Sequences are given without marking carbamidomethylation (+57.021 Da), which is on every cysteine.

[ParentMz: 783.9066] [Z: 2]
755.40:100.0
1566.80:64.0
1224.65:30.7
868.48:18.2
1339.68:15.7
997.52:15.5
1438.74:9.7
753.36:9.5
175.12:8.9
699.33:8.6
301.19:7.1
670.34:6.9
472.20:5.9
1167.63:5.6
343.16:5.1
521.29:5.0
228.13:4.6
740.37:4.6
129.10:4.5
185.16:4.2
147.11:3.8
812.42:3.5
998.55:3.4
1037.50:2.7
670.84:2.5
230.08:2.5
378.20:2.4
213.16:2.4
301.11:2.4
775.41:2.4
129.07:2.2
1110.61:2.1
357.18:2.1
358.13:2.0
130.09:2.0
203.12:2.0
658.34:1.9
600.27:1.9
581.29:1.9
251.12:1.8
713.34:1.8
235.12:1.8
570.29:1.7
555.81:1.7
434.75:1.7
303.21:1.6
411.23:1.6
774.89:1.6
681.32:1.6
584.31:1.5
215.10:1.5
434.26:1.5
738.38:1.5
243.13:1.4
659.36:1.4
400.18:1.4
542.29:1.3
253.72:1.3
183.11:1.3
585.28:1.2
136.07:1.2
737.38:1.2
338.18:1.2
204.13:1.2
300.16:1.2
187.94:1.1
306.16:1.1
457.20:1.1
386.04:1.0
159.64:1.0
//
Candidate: GAVDGGLEIPHSMKR
ID confidence: 99%
PTMs: none
Calculated mass: 1565.7984 Da
Precursor mass error: +0.2 ppm
Bond coverage: 13 of 14
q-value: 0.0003
Precursor neutral mass: 1565.799 Da
Peak identities: y1 = 175.12, y2 = 303.21, y3 = 434.26, y4 = 521.29, y5 = 658.34, y6 = 755.40, y7 = 868.48, y7²⁺ = 434.75, y8 = 997.52, y9 = 1110.61, y9²⁺ = 555.81, y10 = 1167.63, y11 = 1224.65, y12 = 1339.68, y12²⁺ = 670.34, y13 = 1438.74, b2 = 129.07, b3 = 228.13, b4 = 343.16, b5 = 400.18, b6 = 457.20, b7 = 570.29, b8 = 699.33, b9 = 812.42, y6-H2O = 737.38, y6-NH3 = 738.38, b8-H2O = 681.32, a7 = 542.29, precursor-H2O²⁺ = 774.89, precursor = 1566.80, int VD = 215.10, int DGG = 230.08, int PH = 235.12, int LE = 243.13, int GLE = 300.16, int GGLE = 357.18, int PHSMK = 581.29

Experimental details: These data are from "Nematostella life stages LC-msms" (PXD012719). Sample organism: Nematostella vectensis. Cleavage enzyme: trypsin. Tandem mass spectra were obtained on Q Exactive. Fragment peaks have been charge-reduced to 1+ wherever their charge could be determined.